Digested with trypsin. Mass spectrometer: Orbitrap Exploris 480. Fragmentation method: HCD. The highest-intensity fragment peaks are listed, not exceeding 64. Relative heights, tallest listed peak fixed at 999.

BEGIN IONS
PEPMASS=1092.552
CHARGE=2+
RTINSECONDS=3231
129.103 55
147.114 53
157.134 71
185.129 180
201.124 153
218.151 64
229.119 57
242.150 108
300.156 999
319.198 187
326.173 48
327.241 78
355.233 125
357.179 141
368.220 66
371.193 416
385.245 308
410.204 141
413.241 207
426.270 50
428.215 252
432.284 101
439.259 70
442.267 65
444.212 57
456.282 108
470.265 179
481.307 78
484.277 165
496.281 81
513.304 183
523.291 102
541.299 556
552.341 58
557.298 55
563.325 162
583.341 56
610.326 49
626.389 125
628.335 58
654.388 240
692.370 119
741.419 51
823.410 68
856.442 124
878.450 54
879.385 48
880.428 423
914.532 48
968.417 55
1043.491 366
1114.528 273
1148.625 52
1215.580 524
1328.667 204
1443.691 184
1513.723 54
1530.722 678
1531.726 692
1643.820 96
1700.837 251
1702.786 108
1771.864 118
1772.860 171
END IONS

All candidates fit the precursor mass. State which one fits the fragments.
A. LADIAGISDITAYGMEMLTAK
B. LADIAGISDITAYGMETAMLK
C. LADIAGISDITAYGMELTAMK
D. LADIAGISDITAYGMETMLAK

A (LADIAGISDITAYGMEMLTAK).

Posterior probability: 99%
Fragment matches: 129.103 y1-H2O, 147.114 y1, 157.134 a2, 185.129 b2, 201.124 y2-NH3, 218.151 y2, 229.119 internal-DI, 242.150 internal-IAG, 300.156 b3, 319.198 y3, 355.233 internal-IAGI, 357.179 internal-DIAG, 371.193 internal-ADIA, 385.245 a4, 413.241 b4, 432.284 y4, 456.282 a5, 484.277 b5, 513.304 a6, 523.291 b6-H2O, 541.299 b6, 563.325 y5, 626.389 a7, 654.388 b7, 692.370 y6, 741.419 b8, 823.410 y7, 856.442 b9, 880.428 y8, 1043.491 y9, 1114.528 y10, 1215.580 y11, 1328.667 y12, 1443.691 y13, 1530.722 y14, 1531.726 y14 M+1, 1643.820 y15, 1700.837 y16, 1771.864 y17, 1772.860 y17 M+1